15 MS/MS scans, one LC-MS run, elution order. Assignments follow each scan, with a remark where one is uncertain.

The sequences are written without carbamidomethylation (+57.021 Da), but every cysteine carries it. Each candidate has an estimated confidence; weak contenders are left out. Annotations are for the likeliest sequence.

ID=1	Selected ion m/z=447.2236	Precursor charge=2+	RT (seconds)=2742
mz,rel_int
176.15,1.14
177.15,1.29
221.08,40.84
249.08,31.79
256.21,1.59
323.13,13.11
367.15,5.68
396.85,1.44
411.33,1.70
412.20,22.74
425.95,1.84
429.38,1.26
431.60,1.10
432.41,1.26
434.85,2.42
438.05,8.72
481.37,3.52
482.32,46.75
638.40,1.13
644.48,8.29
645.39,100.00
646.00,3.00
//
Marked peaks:
ion	m/z
a2	221.08
b2	249.08
y2	256.21
y5^2	323.13
y3-H2O	367.15
b3	412.20
parent-H2O^2	438.05
a4	481.37
y4	482.32
y5	645.39
Proposed peptide: TFYPEAR(+10.01) (confidence 99%)
Mass error: +0.9 ppm
Backbone bonds with an ion: 3 of 6

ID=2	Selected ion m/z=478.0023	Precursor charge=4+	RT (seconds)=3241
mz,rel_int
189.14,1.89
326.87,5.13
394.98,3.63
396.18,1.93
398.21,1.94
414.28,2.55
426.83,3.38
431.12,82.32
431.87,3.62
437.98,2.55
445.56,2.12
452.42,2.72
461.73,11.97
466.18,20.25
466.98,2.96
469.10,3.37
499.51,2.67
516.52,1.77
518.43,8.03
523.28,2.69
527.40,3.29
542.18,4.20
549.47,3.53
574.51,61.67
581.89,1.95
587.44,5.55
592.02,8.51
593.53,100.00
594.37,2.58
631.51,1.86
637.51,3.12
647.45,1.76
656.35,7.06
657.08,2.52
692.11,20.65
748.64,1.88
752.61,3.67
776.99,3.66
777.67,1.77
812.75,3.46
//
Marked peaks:
ion	m/z
b5	414.28
y7^2	431.12
y12^3	461.73
y14^3	518.43
b6	527.40
y16^3	574.51
y10^2	592.02
b12^2 or y17^3	593.53
y11^2	656.35
y12^2	692.11
y14^2	776.99
Proposed peptide: MGPAGLAESHPHNIQITK(+8.01) (confidence 99%)
Mass error: +1.8 ppm
Backbone bonds with an ion: 7 of 17

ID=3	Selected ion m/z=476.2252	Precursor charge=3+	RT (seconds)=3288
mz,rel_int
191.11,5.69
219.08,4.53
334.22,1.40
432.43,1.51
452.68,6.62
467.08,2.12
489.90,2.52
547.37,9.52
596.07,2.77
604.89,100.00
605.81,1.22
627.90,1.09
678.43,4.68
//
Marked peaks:
ion	m/z
a2	191.11
b2	219.08
b3	334.22
y12^3	452.68
y9^2	489.90
y10^2	547.37
y11-H2O^2	596.07
y11^2	604.89
Proposed peptide: AFDDDNVTHVAGR(+10.01) (confidence 90%)
Mass error: +1.8 ppm
Backbone bonds with an ion: 4 of 12

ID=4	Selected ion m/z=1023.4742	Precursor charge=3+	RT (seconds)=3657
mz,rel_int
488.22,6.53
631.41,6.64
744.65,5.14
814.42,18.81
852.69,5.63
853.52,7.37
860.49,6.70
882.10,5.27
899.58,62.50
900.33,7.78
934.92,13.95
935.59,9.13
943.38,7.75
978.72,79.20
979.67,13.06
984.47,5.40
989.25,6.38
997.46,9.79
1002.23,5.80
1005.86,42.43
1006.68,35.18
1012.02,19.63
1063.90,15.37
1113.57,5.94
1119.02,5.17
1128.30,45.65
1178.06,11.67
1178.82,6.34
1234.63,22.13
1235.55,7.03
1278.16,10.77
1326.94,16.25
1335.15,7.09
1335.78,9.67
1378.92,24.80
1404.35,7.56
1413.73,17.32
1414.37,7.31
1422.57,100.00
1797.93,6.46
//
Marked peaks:
ion	m/z
b8	814.42
y24^3	852.69
y16^2	899.58
y17^2	934.92
y9	935.59
b9	943.38
y18^2	978.72
b10-NH3	997.46
y20^2	1063.90
b11	1113.57
y21-H2O^2	1119.02
y21^2	1128.30
y23^2	1234.63
y24^2	1278.16
y25^2	1335.15
y26^2	1378.92
y27^2	1422.57
y16	1797.93
Proposed peptide: PQSSNSNVEAVSAPTYHNYSTSTTSSSVR(+10.01) (confidence 90%)
Mass error: +0.4 ppm
Backbone bonds with an ion: 11 of 28

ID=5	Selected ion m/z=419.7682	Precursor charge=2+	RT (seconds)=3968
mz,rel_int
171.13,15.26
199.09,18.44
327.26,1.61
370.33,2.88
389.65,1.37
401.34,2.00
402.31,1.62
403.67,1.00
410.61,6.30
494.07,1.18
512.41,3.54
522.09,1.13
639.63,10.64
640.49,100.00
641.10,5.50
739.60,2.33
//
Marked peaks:
ion	m/z
a2	171.13
b2	199.09
b4	327.26
y7^2	370.33
y4	512.41
y6	640.49
y7	739.60
Proposed peptide: VVGAPFIK(+8.01) (confidence 75%)

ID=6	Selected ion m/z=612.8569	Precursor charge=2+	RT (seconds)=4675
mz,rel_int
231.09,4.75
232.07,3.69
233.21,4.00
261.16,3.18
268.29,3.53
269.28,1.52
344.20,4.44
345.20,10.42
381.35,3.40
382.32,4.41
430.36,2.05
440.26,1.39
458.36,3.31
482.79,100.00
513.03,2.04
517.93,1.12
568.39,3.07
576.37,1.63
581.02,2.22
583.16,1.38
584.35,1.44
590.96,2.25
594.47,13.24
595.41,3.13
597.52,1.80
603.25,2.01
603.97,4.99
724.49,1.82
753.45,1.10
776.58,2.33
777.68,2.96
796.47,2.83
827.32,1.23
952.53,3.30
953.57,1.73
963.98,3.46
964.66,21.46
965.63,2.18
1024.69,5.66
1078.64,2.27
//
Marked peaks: no assignments
Proposed peptide: no peptide assigned

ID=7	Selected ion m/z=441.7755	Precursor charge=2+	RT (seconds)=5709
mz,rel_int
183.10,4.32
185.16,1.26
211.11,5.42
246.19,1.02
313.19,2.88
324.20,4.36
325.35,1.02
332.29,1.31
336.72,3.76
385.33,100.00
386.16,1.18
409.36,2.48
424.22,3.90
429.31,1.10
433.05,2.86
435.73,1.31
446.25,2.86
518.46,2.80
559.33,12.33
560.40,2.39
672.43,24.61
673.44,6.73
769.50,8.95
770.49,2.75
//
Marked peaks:
ion	m/z
a2	183.10
y1	185.16
b2	211.11
b3	324.20
y2	332.29
y5^2	336.72
y6^2	385.33
a4	409.36
y3	446.25
y4	559.33
y4+i	560.40
y5	672.43
y5+i	673.44
y6	769.50
y6+i	770.49
Proposed peptide: LPLLNFR(+10.01) (confidence 99%)
Mass error: +0.2 ppm
Backbone bonds with an ion: 6 of 6

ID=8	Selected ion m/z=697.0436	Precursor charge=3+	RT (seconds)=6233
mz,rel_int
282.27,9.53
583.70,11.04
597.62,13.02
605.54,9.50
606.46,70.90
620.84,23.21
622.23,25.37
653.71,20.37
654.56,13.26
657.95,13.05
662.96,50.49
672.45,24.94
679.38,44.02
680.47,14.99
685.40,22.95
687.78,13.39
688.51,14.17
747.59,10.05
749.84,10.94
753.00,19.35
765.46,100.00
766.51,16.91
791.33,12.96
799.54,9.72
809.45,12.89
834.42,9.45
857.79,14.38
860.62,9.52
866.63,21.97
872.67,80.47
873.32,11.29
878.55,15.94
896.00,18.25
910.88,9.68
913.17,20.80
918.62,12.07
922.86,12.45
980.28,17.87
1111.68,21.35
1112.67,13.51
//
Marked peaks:
ion	m/z
b11^2	606.46
b12^2	662.96
b14-H2O^2	753.00
y7	765.46
y7+i	766.51
b15-H2O^2	809.45
y8	878.55
Proposed peptide: TVQEAK(+8.01)DFVNALPTLPDSK(+8.01) (confidence 25%)

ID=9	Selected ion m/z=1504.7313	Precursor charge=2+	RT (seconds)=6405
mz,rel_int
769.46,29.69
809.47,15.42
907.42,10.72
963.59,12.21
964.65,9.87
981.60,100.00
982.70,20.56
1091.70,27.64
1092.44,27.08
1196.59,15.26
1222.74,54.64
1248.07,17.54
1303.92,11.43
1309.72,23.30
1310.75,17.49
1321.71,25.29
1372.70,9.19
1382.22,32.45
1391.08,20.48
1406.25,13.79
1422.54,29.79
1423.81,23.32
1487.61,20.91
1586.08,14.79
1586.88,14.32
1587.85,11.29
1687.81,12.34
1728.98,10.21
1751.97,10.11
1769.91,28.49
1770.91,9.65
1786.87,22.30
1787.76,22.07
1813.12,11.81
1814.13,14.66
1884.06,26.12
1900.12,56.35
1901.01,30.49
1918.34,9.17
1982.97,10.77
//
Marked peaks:
ion	m/z
y7	769.46
b10 or y16^2	907.42
y9-H2O	963.59
y9	981.60
y9+i	982.70
y10-H2O	1091.70
b12	1196.59
y11	1222.74
b13	1309.72
b13+i	1310.75
y12	1321.71
y26^2	1391.08
b14	1423.81
b16	1687.81
b17-NH3	1769.91
b17-NH3+i	1770.91
b17	1786.87
b17+i	1787.76
y16	1813.12
y16+i	1814.13
b18	1900.12
b18+i	1901.01
Proposed peptide: NNAGTGHAALCELNYTVLQPDGSIDIEK(+8.01) (confidence 90%)
Mass error: +1.5 ppm
Backbone bonds with an ion: 9 of 27

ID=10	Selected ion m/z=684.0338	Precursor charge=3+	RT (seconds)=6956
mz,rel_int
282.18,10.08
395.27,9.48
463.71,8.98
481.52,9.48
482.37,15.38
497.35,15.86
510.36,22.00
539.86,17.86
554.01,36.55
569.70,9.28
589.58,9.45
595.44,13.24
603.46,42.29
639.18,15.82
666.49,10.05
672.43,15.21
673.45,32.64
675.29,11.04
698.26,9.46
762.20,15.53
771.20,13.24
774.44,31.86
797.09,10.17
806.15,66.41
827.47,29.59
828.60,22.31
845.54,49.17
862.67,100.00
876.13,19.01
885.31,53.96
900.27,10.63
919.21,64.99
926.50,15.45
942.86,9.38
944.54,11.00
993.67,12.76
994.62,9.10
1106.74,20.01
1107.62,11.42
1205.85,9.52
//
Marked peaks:
ion	m/z
y2	282.18
y3	395.27
b9^2	497.35
y4	510.36
b10^2	554.01
b11^2	603.46
b12^2	639.18
y5	673.45
b14-H2O^2	762.20
b14^2	771.20
y6	774.44
y7-H2O	827.47
y7	845.54
b16-H2O^2	876.13
b16^2	885.31
y8-H2O	926.50
y8	944.54
b9	993.67
b9+i	994.62
b10	1106.74
b10+i	1107.62
b11	1205.85
Proposed peptide: SLNHILAEDIVATYDIPR(+10.01) (confidence 90%)
Mass error: +1.2 ppm
Backbone bonds with an ion: 8 of 17

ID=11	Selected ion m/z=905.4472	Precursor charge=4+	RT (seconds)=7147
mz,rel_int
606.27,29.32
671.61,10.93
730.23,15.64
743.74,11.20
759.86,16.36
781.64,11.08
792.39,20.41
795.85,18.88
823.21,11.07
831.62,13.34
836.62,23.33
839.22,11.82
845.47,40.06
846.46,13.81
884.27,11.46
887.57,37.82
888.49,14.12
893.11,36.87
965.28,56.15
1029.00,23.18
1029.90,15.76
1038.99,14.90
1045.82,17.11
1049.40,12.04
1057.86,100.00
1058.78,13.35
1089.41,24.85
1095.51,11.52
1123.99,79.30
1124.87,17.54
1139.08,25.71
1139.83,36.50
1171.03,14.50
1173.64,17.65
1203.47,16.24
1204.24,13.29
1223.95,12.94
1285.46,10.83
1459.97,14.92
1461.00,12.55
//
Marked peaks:
ion	m/z
y16^3	606.27
b12^2	671.61
y20^3	759.86
b14^2	781.64
b8 or b15^2	845.47
b16-H2O^2	893.11
y17^2	965.28
y18^2	1029.00
b10	1049.40
y19^2	1057.86
y20^2	1139.08
y21^2	1203.47
y22^2	1285.46
Proposed peptide: YHDADATAFGYEYGQIPQM(+15.99)PVAFQSSKPLIEK with an M+1 precursor (confidence 75%); alternatively YHDADATAFGYEYGQIPQMPVAFQSSKP(+15.99)LIEK with an M+1 precursor (confidence 5%)
Same sequence; the site is what is uncertain.

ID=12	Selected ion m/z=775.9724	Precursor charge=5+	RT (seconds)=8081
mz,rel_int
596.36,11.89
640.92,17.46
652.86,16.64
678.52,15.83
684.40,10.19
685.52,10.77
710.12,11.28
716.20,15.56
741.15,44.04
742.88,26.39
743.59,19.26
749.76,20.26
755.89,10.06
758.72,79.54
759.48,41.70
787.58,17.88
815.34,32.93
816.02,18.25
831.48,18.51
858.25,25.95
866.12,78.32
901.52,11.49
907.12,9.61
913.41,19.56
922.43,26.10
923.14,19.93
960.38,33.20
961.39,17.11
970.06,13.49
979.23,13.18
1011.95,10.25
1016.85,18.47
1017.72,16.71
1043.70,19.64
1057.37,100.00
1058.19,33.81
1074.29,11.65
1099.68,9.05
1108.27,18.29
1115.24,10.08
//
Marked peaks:
ion	m/z
b10^2	596.36
b11^2	652.86
y5-H2O or b17^3	678.52
y11^2	685.52
b6-H2O or b18^3	716.20
y13^2	815.34
b14^2	831.48
y14^2	866.12
y7-NH3 or y15^2	922.43
b16^2	960.38
y16^2	979.23
b17^2	1016.85
y17^2	1043.70
y18^2	1108.27
Proposed peptide: TEHNHDSQLEINNEEELLTLFDEEGNEVLYR(+10.01)K(+8.01) (confidence 90%)
Mass error: +0.1 ppm
Backbone bonds with an ion: 9 of 31

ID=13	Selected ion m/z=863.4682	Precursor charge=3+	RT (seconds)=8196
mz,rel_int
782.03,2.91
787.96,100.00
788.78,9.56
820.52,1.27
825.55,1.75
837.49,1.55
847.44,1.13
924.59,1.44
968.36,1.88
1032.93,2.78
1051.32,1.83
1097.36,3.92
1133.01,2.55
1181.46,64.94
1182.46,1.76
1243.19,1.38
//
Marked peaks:
ion	m/z
y20^3	787.96
y17^2	1032.93
y18^2	1097.36
y19^2	1133.01
y20^2	1181.46
Proposed peptide: NLPAEESYFLFYINR(+10.01)PSIIVGK(+8.01) (confidence 90%)
Mass error: +0.9 ppm
Backbone bonds with an ion: 4 of 21

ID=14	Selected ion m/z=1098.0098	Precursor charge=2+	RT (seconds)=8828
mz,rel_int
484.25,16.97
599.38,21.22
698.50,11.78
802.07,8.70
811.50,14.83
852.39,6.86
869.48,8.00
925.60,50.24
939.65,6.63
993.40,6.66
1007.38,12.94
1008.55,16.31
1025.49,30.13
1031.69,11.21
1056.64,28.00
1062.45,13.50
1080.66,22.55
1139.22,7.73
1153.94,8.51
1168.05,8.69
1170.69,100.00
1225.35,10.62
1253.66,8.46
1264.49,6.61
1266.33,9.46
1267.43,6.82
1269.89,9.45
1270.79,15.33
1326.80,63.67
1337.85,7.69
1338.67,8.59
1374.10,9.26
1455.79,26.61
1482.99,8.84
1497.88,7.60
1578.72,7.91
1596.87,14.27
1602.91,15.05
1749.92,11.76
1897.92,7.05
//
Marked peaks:
ion	m/z
y3	484.25
y4	599.38
y5	698.50
y13^2	802.07
y6	811.50
b7-NH3	852.39
b7	869.48
y7	925.60
b9-NH3	1008.55
b9	1025.49
y17-H2O^2	1031.69
y8	1056.64
y9	1170.69
b11-NH3	1253.66
y10	1269.89
y11	1326.80
y12	1455.79
b13	1497.88
b14-H2O	1578.72
b14	1596.87
y13	1602.91
y14	1749.92
b16	1897.92
Proposed peptide: DNSEFFEGVNMNLVDWLR(+10.01) (confidence 99%)
Mass error: +1.0 ppm
Backbone bonds with an ion: 13 of 17

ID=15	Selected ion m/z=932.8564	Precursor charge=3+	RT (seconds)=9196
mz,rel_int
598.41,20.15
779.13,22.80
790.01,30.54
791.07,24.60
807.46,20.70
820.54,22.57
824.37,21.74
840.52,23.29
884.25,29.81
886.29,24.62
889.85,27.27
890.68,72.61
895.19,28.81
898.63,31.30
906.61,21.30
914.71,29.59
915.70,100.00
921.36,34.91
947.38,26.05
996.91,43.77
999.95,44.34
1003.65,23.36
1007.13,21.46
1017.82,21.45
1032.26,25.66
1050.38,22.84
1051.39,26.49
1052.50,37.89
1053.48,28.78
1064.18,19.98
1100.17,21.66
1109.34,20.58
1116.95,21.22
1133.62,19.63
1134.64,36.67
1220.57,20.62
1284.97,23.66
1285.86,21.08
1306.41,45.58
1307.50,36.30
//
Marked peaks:
ion	m/z
y6	598.41
y18^2	890.68
y19^2	947.38
y20^2	1003.65
y21^2	1032.26
b22^2	1100.17
y23^2	1116.95
Proposed peptide: YSVLTAVGLLPIATAGINIEAMMIGAAK(+8.01) (confidence 50%)

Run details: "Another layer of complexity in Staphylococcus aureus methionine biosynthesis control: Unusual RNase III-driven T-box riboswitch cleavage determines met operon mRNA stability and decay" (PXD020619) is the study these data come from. Derived from Staphylococcus aureus subsp. aureus str. Newman. Peptides were produced with trypsin as the protease. The peptide ions were fragmented by CID. MS2 resolution: low (0.5 m/z tolerance).